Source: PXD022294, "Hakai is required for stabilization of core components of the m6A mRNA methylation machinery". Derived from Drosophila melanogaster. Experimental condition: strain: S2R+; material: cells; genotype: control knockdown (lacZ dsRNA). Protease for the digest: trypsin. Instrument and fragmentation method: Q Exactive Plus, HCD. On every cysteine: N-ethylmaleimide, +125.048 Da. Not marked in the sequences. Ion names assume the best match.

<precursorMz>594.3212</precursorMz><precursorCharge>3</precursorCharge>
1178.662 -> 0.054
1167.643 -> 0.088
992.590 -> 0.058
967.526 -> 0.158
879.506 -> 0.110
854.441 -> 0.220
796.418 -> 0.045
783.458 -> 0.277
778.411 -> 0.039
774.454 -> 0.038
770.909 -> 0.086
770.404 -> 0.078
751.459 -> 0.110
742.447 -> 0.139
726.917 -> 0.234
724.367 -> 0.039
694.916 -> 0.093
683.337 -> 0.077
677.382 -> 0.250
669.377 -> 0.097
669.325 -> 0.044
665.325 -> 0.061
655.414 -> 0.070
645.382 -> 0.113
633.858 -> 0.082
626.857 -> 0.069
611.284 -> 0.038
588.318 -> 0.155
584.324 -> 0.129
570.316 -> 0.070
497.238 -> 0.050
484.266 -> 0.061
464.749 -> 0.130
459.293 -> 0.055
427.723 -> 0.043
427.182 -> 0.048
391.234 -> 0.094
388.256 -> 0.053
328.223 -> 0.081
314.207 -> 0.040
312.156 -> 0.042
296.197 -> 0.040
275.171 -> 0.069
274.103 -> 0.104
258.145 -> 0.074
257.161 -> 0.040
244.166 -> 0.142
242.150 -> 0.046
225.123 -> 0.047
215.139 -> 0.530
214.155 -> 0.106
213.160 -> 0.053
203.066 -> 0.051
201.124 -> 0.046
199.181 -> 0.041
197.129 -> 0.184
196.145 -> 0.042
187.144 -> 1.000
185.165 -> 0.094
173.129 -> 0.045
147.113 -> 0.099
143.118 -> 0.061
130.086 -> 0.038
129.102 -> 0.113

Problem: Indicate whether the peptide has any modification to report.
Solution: Modifications to report: none.

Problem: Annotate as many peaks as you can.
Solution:
- 147.113: y1
- 244.166: y2
- 391.234: y3
- 669.325: y5
- 854.441: y7
- 427.723: y7^2+
- 967.526: y8
- 484.266: y8^2+
- 1167.643: y10
- 584.324: y10^2+
- 633.858: y11^2+
- 669.377: y12^2+
- 770.404: y14^2+
- 242.150: b2
- 129.102: y1-H2O
- 130.086: y1-NH3
- 225.123: b2-NH3
- 312.156: b3-NH3
- 427.182: b4-NH3
- 497.238: b5-H2O
- 683.337: b7-H2O
- 796.418: b8-H2O
- 214.155: a2
- 588.318: prec-H2O^3+
- 258.145: int(AVS)
- 274.103: int(SDA)
- 296.197: int(SII-H2O)
- 314.207: int(SII)
- 770.909: y14^2+ 13C

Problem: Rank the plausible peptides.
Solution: QLSDAVSIIGKYDFPK
Estimated probability: 99%
Looks chimeric with: TLIVTLM[Oxidation]LHSPVALQK/3 at m/z 594.02, with b2 215.139, y2 275.171, b3 328.223, y3 388.256, y4 459.293, y6 655.414, y7 742.447, y8 879.506, y9 992.590